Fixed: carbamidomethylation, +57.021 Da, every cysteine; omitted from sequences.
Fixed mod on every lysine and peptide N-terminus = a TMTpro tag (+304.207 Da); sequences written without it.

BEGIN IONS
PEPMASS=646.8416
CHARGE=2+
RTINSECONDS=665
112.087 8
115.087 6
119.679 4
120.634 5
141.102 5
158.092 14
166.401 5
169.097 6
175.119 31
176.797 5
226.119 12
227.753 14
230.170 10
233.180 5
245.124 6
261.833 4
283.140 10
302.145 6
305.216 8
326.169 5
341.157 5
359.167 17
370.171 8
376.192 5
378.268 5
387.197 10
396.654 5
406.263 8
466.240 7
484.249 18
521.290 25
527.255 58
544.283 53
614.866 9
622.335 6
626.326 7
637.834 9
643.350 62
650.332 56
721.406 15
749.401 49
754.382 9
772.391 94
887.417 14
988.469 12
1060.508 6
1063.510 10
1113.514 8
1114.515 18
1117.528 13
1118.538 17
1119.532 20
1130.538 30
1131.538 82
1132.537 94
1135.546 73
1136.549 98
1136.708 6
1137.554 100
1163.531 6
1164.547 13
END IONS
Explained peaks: 772.391 is y8, 643.350 is y7, 527.255 is y6-NH3, 650.332 is b3, 544.283 is y6, 749.401 is b4, 175.119 is y1, 521.290 is b2, 359.167 is y4-NH3, 721.406 is a4, 158.092 is y1-NH3, 887.417 is y9, 226.119 is int(PAG), 283.140 is int(PAGG), 754.382 is y8-H2O, 637.834 is prec-H2O(2+), 406.263 is b1, 112.087 is R-NH3 immonium, 305.216 is whole tag, 370.171 is int(PAGGS), 626.326 is y7-NH3, 302.145 is y3-NH3, 245.124 is y2-NH3, 622.335 is a3, 169.097 is int(PA), 378.268 is a1, 141.102 is int(PA-CO), 326.169 is int(EVP), 376.192 is y4
Proposed peptide: TDEVPAGGSR
Conf.: secure, 99%
Elemental formula: C47[13C]7H90N14[15N]2O20
Theoretical neutral mass: 1291.6693 Da
Intensity explained: 46%
Cleavages seen: 6 of 9
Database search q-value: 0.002
Organism: Homo sapiens
Order not fixed by the main ion series: P5-A6, G7-S9

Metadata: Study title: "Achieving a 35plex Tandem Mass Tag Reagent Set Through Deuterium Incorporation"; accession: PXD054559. organism=Homo sapiens. Conditions of this sample: material: cells. The proteins underwent trypsin digestion. The experiment used HCD for fragmentation.